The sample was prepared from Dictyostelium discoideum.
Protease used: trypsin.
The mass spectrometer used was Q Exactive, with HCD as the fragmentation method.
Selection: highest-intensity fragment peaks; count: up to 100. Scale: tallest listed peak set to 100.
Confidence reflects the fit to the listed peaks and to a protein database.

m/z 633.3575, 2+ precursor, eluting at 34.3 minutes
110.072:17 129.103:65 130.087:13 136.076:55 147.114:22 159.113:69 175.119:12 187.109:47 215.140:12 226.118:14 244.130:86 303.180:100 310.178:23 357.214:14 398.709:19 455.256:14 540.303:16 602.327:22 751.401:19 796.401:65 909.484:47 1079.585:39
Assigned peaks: 175.12 (y1+ +R), 303.18 (y2+ +Q), 602.33 (y5+ +ALD), 796.40 (y7+ +GH), 398.71 (y7++), 909.48 (y8+ +I), 455.26 (y8++), 1079.59 (y10+ +GL), 540.30 (y10++), 187.11 (b2+ +SV), 244.13 (b3+ +G), 357.21 (b4+ +L), 226.12 (b3-H2O+), 159.11 (a2+), 110.07 (Imm-H)
Hits:
- SVGLIGHALDQR (confident)
Molecular formula: C54H92N18O17; Backbone bonds with an ion: 7 of 11; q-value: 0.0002; Protein: Probable ATP-citrate synthase (acly, Q54YA0); Residues: 593-604; Protein's organism: Dictyostelium discoideum; Order taken from the database: S1-V2, G6-H7, A8-D10